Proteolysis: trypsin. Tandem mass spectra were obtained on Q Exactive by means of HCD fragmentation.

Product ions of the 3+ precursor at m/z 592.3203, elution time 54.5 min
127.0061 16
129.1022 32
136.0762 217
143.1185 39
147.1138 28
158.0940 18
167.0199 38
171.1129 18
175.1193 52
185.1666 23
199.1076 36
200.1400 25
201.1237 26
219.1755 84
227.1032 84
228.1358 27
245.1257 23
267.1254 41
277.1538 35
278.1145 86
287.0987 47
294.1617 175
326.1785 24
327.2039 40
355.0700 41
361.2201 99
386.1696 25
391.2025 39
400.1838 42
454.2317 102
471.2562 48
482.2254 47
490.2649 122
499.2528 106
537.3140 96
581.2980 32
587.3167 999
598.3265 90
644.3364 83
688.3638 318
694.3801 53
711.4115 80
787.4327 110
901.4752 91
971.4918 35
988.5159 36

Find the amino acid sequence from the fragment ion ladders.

The precursor at m/z 592.3203, charge 3+, has a neutral mass of 1773.939 Da.

y ions: C-terminus first, starting mass water plus a proton (19.018):
y1 175.1193: +156.1015 = R
y3 361.2201: +186.1008 = a gap that fits S + V (order open)
y4 490.2649: +129.0448 = E
y5 587.3167: +97.0518 = P
y6 688.3638: +101.0471 = T
y7 787.4327: +99.0689 = V
y8 901.4752: +114.0425 = N
Beyond the last y ion, up to the whole peptide (MH+): 873.47 = residues not identified by this step

b ladder, read from the N-terminal end, beginning with a proton (1.007):
b? 386.1696: +385.1623 = residues not identified by this step
b? 499.2528: +113.0832 = L/I
b? 598.3265: +99.0737 = V
b? 711.4115: +113.0850 = L/I
b? 988.5159: +277.1044 = a gap that fits N + Y (order open)

The complement of y 901.4752 lies 163.07 from b 711.4115: Y

The steps fix [gap 385.1623]LVLYNVTPE[gap 186.1008]R, where a mass stands for residues that they leave open. I and L are not distinguished.

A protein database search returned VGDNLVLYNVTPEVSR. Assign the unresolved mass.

Gap 385.1623 -> VGDN (385.160)
Gap 186.1008 -> VS (186.100)
Its calculated mass is 1773.926 Da, and the precursor gives 1773.939.

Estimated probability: 99%
What each peak is: 129.1022 (a2); 136.0762 (Imm-Y); 158.0940 (y1-NH3); 171.1129 (internal-TP-CO); 175.1193 (y1); 199.1076 (internal-TP); 200.1400 (internal-NL-CO); 201.1237 (internal-VT); 227.1032 (internal-PE); 228.1358 (internal-NL); 245.1257 (y2-NH3); 277.1538 (internal-LY); 278.1145 (internal-YN); 287.0987 (internal-GDN); 294.1617 (y5^2); 327.2039 (internal-NLV); 361.2201 (y3); 386.1696 (b4); 400.1838 (internal-GDNL); 471.2562 (a5); 482.2254 (b5-NH3); 490.2649 (y4); 499.2528 (b5); 581.2980 (b6-NH3); 587.3167 (y5); 598.3265 (b6); 688.3638 (y6); 694.3801 (b7-NH3); 711.4115 (b7); 787.4327 (y7); 901.4752 (y8); 971.4918 (b9-NH3); 988.5159 (b9)